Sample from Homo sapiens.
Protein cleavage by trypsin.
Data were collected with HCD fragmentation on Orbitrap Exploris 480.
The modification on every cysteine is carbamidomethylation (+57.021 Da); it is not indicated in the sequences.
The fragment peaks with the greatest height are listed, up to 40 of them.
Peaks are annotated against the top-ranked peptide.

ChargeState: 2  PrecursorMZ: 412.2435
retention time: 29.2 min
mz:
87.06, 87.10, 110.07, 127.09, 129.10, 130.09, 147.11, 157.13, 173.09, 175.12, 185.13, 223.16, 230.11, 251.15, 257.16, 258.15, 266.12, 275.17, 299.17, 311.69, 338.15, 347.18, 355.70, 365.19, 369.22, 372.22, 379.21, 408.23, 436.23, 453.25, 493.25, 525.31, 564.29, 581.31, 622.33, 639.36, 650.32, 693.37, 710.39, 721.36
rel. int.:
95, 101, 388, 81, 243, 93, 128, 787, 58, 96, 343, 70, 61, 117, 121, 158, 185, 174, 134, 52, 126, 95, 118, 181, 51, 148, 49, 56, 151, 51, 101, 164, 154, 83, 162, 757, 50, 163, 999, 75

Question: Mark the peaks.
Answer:
710.39  y6
157.13  a2
639.36  y5
110.07  imm H
185.13  b2
129.10  y1-H2O
266.12  int. HQ
365.19  int. NLH
275.17  y2
525.31  y4
693.37  y6-NH3
622.33  y5-NH3
258.15  y2-NH3
436.23  int. ANLH
299.17  b3
147.11  y1
257.16  y2-H2O
355.70  y6^2+
251.15  int. LH
493.25  int. NLHQ
87.06  imm N
130.09  y1-NH3
223.16  int. LH-CO
379.21  int. LHQ

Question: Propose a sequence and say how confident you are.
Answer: LANLHQK
Confidence: 95%

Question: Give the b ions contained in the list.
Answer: b2 and b3.

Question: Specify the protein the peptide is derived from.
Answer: eIF-2-alpha kinase GCN2 (EIF2AK4, Q9P2K8), residues 1562 to 1568 (not unique: other genes encoding it, 1).

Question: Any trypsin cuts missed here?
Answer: Missed cleavages: none.

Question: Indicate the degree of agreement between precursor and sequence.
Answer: The deviation from the calculated m/z of 412.2429 is +1.5 ppm.